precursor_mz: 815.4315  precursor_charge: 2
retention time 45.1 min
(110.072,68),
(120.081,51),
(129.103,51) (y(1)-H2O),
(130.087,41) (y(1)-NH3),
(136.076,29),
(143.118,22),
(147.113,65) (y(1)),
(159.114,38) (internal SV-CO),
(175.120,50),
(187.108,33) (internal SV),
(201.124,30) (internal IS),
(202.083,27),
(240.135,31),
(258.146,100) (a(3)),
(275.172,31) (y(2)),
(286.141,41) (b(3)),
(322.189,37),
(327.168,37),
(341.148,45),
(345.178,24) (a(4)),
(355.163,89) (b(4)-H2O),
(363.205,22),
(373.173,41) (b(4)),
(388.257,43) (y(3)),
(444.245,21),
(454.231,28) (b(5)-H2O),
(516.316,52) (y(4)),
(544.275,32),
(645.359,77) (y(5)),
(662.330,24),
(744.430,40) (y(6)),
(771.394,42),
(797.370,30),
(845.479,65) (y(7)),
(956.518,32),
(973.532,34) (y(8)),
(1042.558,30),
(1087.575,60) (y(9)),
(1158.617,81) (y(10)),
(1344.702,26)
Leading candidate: N[Deamidated]GISVANQTVEQLQK (prob. 0.99)
Modified residues: deamidation on N1
Molecular formula: C68H116N20O26
Precursor mass error: +7.0 ppm
Bonds covered: 12 of 14
Precursor neutral mass: 1628.848 Da
Residues the ladder does not order: N1-I3

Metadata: Biological source: Homo sapiens. Conditions of this sample: clinical group: histologically normal; time: adult; material: liver; extract: basic reversed-phase peptide fractionation; method: basic reversed-phase fractionation, LTQ Orbitrap Velos; fraction: 01. These are HCD spectra.